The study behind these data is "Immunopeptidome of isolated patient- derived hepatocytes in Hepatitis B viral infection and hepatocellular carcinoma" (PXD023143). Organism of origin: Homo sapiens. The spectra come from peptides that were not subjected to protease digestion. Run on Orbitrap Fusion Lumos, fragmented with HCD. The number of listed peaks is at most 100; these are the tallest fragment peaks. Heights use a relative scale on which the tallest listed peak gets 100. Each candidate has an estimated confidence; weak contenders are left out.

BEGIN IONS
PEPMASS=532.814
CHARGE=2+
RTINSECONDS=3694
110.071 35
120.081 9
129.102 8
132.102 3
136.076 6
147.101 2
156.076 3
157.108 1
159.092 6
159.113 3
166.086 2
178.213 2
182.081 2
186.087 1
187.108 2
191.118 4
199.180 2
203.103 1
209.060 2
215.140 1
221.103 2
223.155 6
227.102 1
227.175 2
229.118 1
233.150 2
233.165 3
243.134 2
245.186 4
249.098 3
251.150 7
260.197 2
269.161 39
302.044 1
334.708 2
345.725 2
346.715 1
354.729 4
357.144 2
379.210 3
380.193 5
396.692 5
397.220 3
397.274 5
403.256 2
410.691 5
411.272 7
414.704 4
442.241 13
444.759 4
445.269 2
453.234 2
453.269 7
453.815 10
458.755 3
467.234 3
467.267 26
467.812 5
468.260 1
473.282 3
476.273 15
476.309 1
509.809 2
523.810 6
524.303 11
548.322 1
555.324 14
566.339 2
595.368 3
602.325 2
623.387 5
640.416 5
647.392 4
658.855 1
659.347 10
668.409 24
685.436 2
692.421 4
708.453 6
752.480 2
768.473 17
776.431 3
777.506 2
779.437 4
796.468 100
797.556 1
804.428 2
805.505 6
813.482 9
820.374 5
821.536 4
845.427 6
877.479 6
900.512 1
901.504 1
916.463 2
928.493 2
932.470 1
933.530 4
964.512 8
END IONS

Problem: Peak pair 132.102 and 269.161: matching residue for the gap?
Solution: Observed 137.059, residue mass 137.059, matched to histidine (H).

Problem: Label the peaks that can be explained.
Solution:
132.102: y1
269.161: y2
397.220: y3
623.387: y5
442.241: b4
555.324: b5
668.409: b6
334.708: b6 2+
796.468: b7
933.530: b8
467.267: b8 2+
251.150: y2-H2O
379.210: y3-H2O
380.193: y3-NH3
779.437: b7-NH3
458.755: b8-NH3 2+
640.416: a6
768.473: a7
523.810: prec-H2O 2+
524.303: prec-NH3 2+
199.180: internal-LL-CO
227.175: internal-LL
229.118: internal-DL
110.071: immonium H

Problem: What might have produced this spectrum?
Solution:
- RVADLLQHI, almost certain, 99%

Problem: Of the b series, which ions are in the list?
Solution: b4, b5, b6, b7 and b8.

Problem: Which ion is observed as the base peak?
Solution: m/z 796.468 = b7; the first 7 residues (RVADLLQ), charge 1+.

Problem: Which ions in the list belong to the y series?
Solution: y1, y2, y3 and y5.

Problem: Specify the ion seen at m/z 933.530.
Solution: m/z 933.530 is assigned as b8, that is, the first 8 residues (RVADLLQH), charge 1+.